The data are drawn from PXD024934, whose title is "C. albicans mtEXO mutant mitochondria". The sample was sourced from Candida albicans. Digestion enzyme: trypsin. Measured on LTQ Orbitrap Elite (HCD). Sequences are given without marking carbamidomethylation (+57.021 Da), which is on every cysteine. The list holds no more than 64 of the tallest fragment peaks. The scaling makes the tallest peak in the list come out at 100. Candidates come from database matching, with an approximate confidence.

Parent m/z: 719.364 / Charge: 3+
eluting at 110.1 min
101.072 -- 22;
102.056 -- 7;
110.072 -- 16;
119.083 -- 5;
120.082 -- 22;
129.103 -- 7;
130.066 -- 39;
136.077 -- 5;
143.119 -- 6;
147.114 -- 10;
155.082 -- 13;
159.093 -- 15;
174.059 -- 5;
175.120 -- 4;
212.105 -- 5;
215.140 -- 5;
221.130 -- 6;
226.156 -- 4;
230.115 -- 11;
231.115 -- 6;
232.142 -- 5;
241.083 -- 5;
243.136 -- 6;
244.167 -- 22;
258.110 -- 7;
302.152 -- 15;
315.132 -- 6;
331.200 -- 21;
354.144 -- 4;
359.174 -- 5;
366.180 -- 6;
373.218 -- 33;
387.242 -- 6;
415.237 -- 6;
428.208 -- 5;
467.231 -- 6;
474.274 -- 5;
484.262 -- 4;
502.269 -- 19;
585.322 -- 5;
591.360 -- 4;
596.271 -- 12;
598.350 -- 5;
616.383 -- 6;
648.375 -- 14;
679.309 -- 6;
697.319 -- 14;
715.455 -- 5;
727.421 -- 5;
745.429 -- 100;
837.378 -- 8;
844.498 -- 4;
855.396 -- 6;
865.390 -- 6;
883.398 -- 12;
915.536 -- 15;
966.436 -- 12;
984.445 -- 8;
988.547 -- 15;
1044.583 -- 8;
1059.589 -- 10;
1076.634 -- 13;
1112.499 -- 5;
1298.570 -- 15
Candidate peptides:
#1 LESHETWTQEGIPGFLSPK (99%)
PTMs: none | Molecular formula: C98H146N24O31 | Calculated mass: 2155.0586 Da | Explained intensity: 73% | Bond coverage: 15 of 18 | Protein's organism: Candida albicans | Neutral mass: 2155.070 Da
Fragment assignments: y(7) = 745.429; y(7)++ = 373.218; immonium Q = 101.072; immonium F = 120.082; y(2) = 244.167; y(3) = 331.200; internal PGFLS = 502.269; immonium H = 110.072; b(11) = 1298.570; internal PGF = 302.152; immonium W = 159.093; y(9) = 915.536; b(6) = 697.319; y(6) = 648.375; internal PG = 155.082; b(5) = 596.271; b(7) = 883.398; b(8)-H2O = 966.436; internal TQ = 230.115; y(1) = 147.114; y(10) = 1044.583; b(8) = 984.445; immonium E = 102.056; y(1)-H2O = 129.103; internal QE = 258.110; internal QEG = 315.132; internal IPGF = 415.237; b(2) = 243.136; b(7)-H2O = 865.390; b(4) = 467.231; b(6)-H2O = 679.309; a(2) = 215.140; y(7)-H2O = 727.421; b(9) = 1112.499; internal TQ-H2O = 212.105; y(5) = 591.360; y(2)-H2O = 226.156; internal ESH = 354.144